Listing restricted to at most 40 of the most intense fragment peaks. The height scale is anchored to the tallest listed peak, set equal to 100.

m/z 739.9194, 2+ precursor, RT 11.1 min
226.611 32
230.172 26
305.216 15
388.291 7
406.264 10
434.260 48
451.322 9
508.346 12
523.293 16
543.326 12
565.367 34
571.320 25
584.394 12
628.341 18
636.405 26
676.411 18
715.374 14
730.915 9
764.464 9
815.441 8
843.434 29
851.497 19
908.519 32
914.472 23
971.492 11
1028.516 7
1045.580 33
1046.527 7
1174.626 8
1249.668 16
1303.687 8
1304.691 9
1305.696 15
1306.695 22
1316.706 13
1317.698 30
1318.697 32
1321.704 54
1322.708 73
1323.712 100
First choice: [TMTpro]-EHGSQAGGK[TMTpro]
Confidence: almost certain
Calculated monoisotopic mass: 1477.8134 Da; Mass error: +7.3 ppm; Protein: Clustered mitochondria protein homolog (Cluh, A0A0R4J140); Location: 19-27; Precursor neutral mass: 1477.824 Da
Matched peaks:
434.26,b1
565.37,y3
1045.58,y8
908.52,y7
843.43,b5
636.41,y4
571.32,b2
914.47,b6
851.50,y6
628.34,b3
523.29,y8^2
305.22,intact tag
715.37,b4
508.35,y2
543.33,a2
971.49,b7
406.26,a1
451.32,y1
730.92,p-H2O^2
764.46,y5
815.44,a5
1028.52,b8

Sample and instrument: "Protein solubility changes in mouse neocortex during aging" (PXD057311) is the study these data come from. Species of origin: Mus musculus. The sample: run type: fraction series; material: neocortex; fraction: basic pH fraction 54. Digestion of the proteins employed trypsin. Acquisition details: instrument Orbitrap Exploris 480, fragmentation HCD.